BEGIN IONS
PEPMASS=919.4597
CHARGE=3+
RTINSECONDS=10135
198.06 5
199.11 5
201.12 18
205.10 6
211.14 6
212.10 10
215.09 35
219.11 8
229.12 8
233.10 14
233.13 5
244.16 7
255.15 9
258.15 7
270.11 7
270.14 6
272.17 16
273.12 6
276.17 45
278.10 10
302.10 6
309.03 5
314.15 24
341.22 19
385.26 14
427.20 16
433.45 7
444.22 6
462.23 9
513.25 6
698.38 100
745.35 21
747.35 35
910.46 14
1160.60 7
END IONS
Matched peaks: y2+ (272.17), y3+ (385.26), y6+ (698.38), y8+ (910.46), y10+ (1160.60), b2+ (233.10), y2-NH3+ (255.15), b2-H2O+ (215.09), b3-H2O+ (314.15), a2+ (205.10), int. TV (201.12), int. LP (211.14), int. FA (219.11), int. VE (229.12), int. FDHL (513.25)
Plausible peptides:
  MTVVEGWFAGQQFDHLPDPSELPR (fairly confident, 90%)
Formula: C125H182N32O37S; Matched intensity: 54%

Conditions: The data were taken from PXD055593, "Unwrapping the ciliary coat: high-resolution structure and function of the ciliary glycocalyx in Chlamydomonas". Sample: Chlamydomonas reinhardtii. Recorded for this sample: strain: M32; genotype: wild type; material: isolated cilia. Proteins were subjected to digestion with trypsin. Note that the data were acquired on Q Exactive HF with HCD fragmentation.